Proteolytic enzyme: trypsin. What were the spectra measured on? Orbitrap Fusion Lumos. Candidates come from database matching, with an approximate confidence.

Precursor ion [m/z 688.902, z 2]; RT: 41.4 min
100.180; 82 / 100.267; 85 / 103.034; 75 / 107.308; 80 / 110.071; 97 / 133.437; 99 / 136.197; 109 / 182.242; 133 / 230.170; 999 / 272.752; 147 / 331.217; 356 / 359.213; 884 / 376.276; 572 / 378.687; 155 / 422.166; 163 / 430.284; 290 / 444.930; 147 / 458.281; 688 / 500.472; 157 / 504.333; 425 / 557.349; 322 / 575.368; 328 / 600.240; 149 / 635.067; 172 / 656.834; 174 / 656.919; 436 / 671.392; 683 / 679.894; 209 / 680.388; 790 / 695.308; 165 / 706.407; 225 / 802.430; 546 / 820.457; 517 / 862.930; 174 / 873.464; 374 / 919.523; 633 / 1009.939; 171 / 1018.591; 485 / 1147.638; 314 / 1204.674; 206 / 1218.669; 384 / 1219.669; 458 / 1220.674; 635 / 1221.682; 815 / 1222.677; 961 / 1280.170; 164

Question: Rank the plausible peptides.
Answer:
* [TMT6plex]-EVVNMAQK[TMT6plex], high, 99%

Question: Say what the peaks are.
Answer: [(230.17, "tag ion"), (359.21, "b1+"), (680.39, "precursor-NH3++"), (458.28, "b2+"), (671.39, "b4+"), (919.52, "y6+"), (376.28, "y1+"), (802.43, "b5+"), (820.46, "y5+"), (1018.59, "y7+"), (504.33, "y2+"), (873.46, "b6+"), (331.22, "a1+"), (575.37, "y3+"), (557.35, "b3+"), (430.28, "a2+"), (706.41, "y4+"), (679.89, "precursor-H2O++")]

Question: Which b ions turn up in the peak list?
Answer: b1, b2, b3, b4, b5 and b6.

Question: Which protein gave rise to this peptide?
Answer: glutathione transferase (GSTA4, A0ABI7YEF1), residues 120 to 127.

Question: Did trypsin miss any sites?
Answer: None.

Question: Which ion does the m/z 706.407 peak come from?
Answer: Ion y4+ is the peak at m/z 706.407: the last 4 residues (MAQK), charge 1+.